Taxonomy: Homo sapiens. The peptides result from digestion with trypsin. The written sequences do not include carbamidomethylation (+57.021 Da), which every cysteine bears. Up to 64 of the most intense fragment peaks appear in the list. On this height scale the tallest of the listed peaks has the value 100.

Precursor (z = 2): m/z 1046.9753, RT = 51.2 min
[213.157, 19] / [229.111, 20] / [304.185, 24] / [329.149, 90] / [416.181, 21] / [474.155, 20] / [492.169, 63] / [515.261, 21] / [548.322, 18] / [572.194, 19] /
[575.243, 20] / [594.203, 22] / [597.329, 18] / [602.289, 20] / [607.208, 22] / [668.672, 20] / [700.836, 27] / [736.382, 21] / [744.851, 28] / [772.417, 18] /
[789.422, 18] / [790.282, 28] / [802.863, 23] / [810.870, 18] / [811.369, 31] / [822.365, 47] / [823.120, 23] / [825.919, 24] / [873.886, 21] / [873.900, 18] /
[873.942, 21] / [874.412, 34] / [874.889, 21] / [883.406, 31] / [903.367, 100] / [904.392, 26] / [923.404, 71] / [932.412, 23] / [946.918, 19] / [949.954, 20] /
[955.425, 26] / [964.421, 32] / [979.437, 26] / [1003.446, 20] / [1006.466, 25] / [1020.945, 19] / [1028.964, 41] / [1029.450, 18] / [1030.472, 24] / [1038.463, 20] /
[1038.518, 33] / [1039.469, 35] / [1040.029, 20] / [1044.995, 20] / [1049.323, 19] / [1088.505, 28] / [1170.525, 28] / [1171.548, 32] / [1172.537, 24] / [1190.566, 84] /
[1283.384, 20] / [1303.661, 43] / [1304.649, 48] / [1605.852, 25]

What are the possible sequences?
  AEDNYKTTPAVLDSDGSYF [99%]

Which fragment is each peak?
m/z 903.367: y8
m/z 329.149: y2
m/z 1190.566: b11
m/z 923.404: b8
m/z 822.365: b7
m/z 1303.661: b12
m/z 964.421: b18^2+
m/z 811.369: b15^2+ isotope
m/z 744.851: b14-NH3^2+
m/z 1170.525: y11
m/z 790.282: y7
m/z 700.836: b13-H2O^2+
m/z 955.425: b18-H2O^2+
m/z 1172.537: b11-H2O
m/z 416.181: y3
m/z 1003.446: b9-NH3
m/z 1038.463: p-NH3^2+
m/z 946.918: y17^2+
m/z 810.870: b15^2+
m/z 873.900: b17-H2O^2+

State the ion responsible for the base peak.
mz=903.367; ion=y8; description=the last 8 residues (LDSDGSYF), charge 1+